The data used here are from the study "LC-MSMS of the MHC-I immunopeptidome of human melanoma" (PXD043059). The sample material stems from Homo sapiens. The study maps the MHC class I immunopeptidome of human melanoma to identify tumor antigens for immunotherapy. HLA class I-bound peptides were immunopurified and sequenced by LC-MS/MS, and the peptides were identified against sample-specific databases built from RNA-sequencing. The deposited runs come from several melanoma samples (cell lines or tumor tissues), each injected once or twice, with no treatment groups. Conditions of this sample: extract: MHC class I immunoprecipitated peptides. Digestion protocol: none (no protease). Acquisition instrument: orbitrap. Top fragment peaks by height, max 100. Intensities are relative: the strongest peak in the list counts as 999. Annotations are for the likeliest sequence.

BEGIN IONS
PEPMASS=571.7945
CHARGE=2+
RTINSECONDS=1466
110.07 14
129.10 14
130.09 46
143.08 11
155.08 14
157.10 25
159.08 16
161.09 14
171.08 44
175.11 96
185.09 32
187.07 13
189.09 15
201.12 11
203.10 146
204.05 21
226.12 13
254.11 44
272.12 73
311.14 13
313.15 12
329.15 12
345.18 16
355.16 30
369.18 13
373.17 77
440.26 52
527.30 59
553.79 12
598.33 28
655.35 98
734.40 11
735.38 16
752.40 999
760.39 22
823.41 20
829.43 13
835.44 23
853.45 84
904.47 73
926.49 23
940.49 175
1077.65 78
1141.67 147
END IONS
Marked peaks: internal-PG at 155.08, internal-AS at 159.08, internal-TS-CO at 161.09, internal-TS-H2O at 171.08, a2 at 175.11, b2-H2O at 185.09, internal-TS at 189.09, b2 at 203.10, internal-PGA at 226.12, b3-H2O at 272.12, internal-PGAS at 313.15, b4-H2O at 373.17, y4 at 440.26, y5 at 527.30, y6 at 598.33, y7 at 655.35, y8-H2O at 734.40, y8-NH3 at 735.38, y8 at 752.40, y9-H2O at 835.44, y9 at 853.45, y10 at 940.49
Ranked matches:
1. TTSTPGASPAPR [confident, 99%]
Mods: none
Matched intensity: 76%
From protein: Midnolin (MIDN, Q504T8)
Order not shown by the fragments: P9-R12